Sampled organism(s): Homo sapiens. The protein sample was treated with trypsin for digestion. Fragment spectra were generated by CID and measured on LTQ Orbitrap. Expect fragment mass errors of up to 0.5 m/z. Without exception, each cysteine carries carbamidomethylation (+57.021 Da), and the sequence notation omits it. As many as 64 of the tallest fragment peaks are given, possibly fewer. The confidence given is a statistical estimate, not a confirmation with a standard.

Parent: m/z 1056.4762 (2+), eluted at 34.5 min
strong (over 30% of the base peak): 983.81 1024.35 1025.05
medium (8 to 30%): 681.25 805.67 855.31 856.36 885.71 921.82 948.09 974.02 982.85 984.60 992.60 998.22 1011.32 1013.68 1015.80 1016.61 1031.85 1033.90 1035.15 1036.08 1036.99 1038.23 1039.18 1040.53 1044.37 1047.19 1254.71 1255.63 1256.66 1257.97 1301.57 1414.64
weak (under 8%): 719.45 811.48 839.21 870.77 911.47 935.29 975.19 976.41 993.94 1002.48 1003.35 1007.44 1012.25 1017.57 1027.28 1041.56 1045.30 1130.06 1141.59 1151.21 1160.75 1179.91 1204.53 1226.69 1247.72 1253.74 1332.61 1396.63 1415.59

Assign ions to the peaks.
- b6-NH3, 681.25
- b7, 811.48
- y7, 911.47
- b16++, 983.81
- y8, 1040.53
- y8 iso1, 1041.56
- y9, 1141.59
- y10, 1301.57
- y11-H2O, 1396.63
- y11, 1414.64
- y11 iso1, 1415.59

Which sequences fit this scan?
NQVVQEICTEEACKEM(ox)K (prob. 99%)